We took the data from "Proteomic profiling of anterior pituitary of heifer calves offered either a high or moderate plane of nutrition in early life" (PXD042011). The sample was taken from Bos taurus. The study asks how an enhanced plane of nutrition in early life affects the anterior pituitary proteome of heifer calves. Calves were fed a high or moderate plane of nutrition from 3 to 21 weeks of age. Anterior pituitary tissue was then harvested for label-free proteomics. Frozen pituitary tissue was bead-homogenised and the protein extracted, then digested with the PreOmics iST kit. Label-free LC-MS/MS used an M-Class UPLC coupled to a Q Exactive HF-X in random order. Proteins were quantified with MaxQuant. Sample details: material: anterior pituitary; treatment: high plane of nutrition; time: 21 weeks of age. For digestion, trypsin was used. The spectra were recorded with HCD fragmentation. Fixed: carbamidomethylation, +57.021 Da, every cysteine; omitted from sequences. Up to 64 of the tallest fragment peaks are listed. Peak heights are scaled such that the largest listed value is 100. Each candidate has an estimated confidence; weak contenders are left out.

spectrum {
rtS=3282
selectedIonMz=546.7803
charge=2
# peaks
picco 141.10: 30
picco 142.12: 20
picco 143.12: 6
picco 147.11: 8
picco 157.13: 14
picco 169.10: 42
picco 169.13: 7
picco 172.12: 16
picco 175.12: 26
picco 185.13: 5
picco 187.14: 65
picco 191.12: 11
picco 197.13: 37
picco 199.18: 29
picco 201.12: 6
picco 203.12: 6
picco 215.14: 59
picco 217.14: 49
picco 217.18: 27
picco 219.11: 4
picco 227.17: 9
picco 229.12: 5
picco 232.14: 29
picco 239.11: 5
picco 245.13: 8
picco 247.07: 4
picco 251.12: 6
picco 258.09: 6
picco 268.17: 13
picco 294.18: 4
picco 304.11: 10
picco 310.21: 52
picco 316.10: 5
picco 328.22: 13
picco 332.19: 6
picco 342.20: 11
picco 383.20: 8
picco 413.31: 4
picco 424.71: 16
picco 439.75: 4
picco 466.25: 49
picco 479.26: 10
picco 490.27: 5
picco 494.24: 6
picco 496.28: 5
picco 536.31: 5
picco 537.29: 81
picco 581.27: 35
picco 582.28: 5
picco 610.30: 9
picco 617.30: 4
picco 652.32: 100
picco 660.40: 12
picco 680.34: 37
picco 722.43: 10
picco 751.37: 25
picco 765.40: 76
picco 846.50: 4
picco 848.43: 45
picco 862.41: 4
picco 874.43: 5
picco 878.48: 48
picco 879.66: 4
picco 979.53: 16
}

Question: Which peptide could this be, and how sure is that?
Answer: MLPAVSFDGR (near certain, 99%)

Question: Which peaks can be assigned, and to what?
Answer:
- y1, 175.12
- a2, 217.14
- y2, 232.14
- b2, 245.13
- int(PAV), 268.17
- y8(2+), 424.71
- y4, 494.24
- y5, 581.27
- y6, 680.34
- y7, 751.37
- y8, 848.43

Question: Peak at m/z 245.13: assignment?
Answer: The signal at m/z 245.13 is annotated b2: the first 2 residues (ML), charge 1+.